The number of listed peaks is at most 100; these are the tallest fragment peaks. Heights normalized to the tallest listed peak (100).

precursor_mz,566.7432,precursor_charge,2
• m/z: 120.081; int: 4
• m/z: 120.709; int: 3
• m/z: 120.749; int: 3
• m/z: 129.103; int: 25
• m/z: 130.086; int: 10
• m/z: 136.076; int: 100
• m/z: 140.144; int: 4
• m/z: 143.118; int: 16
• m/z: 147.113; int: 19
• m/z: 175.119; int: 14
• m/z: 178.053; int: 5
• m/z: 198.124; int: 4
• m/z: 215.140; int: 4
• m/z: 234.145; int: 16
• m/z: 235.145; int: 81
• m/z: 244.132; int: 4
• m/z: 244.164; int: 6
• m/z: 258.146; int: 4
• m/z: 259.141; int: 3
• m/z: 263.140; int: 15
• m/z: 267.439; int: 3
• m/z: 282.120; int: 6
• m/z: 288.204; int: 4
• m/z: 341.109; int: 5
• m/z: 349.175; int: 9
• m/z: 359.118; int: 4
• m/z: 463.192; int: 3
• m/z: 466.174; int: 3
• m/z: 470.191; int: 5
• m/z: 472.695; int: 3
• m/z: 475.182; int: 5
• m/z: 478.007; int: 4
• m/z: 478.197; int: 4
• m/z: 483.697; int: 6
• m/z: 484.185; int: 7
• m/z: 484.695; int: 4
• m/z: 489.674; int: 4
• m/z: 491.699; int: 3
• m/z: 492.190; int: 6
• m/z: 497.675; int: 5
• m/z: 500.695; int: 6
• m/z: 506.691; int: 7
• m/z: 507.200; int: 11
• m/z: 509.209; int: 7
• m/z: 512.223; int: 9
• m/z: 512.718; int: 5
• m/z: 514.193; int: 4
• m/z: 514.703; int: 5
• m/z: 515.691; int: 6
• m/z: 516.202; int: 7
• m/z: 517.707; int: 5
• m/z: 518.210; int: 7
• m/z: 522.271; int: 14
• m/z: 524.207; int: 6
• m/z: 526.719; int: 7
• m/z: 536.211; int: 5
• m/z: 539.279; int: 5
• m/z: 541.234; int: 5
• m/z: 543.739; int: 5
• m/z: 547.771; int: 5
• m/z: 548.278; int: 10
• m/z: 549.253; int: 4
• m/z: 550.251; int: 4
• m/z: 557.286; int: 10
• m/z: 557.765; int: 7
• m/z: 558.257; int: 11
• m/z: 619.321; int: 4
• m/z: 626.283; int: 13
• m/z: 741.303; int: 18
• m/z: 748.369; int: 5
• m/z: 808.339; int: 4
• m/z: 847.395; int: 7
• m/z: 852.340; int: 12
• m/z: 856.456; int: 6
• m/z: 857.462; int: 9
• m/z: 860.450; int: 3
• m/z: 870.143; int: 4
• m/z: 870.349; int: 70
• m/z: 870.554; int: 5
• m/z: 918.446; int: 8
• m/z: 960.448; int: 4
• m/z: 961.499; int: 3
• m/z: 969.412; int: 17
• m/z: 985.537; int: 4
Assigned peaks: {"147.113": "y1 +K", "234.145": "y2 +S", "349.175": "y3 +D", "626.283": "y5 +NY", "741.303": "y6 +D", "870.349": "y7 +E", "969.412": "y8 +V", "263.140": "b2 +YV", "507.200": "b4 +ED", "129.103": "y1-H2O", "130.086": "y1-NH3", "852.340": "y7-H2O", "235.145": "a2", "341.109": "internal-EDN-H2O", "359.118": "internal-EDN", "136.076": "imm Y"}
Match: YVEDNYDSK (99%)
Monoisotopic mass: 1131.4720 Da
Precursor error: -0.2 ppm
Intensity explained: 52%
Bonds covered: 7 of 8
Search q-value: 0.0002
Neutral mass: 1131.472 Da
Residues whose order the peaks leave open: N5-Y6

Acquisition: The sample was digested using trypsin. The mass spectrometer used was LTQ Orbitrap Elite, with HCD as the fragmentation method.